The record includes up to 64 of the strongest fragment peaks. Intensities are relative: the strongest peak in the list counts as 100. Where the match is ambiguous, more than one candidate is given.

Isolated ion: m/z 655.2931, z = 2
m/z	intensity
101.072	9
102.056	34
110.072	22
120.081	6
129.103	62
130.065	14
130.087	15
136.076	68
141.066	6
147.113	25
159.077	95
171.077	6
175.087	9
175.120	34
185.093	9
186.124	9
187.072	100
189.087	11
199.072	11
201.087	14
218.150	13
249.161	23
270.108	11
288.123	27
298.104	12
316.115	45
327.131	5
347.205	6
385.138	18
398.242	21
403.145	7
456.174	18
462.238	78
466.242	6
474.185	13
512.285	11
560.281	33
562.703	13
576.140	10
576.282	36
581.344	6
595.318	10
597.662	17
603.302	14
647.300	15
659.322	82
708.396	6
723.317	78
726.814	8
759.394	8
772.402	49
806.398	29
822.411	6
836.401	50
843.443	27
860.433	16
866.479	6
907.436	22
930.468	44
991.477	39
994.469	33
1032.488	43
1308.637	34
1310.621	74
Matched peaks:
| m/z | ion |
|---|---|
| 102.06 | imm(E) |
| 129.10 | y(1)-18 |
| 130.09 | y(1)-17 |
| 147.11 | y(1) |
| 159.08 | a(2) |
| 187.07 | b(2) |
| 201.09 | internal AE |
| 218.15 | y(2) |
| 298.10 | b(3)-18 |
| 316.12 | b(3) |
| 385.14 | b(4)-18 |
| 398.24 | y(4)-64 |
| 403.15 | b(4) |
| 456.17 | b(5)-18 |
| 462.24 | y(4) |
| 474.19 | b(5) |
| 512.29 | y(5)-64 |
| 576.28 | y(5) |
| 659.32 | y(6)-64 |
| 723.32 | y(6) |
| 772.40 | y(7)-64 |
| 836.40 | y(7) |
| 843.44 | y(8)-64 |
| 907.44 | y(8) |
| 930.47 | y(9)-64 |
| 994.47 | y(9) |
Best match: DAESAIM(ox)NPM(ox)AK (very high, 99%)
Modified residues: oxidation on M7 and oxidation on M10 | Precursor error: +2.0 ppm | Intensity explained: 60% | Backbone bonds with an ion: 9 of 11 | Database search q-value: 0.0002 | Protein: Clathrin heavy chain (Tb10.70.0830, Q38B01) | Protein's organism: Trypanosoma brucei | Observed mass: 1308.572 Da | Order taken from the database: D1-A2, P9-M10

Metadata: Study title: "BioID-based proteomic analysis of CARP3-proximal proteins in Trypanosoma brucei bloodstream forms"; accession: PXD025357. Species of origin: Trypanosoma brucei. Sample conditions: material: cells; time: bloodstream form. The peptides come from proteins digested with trypsin. What were the spectra measured on? Q Exactive. Fragment m/z values are singly charged equivalents where a charge could be assigned, and as recorded otherwise.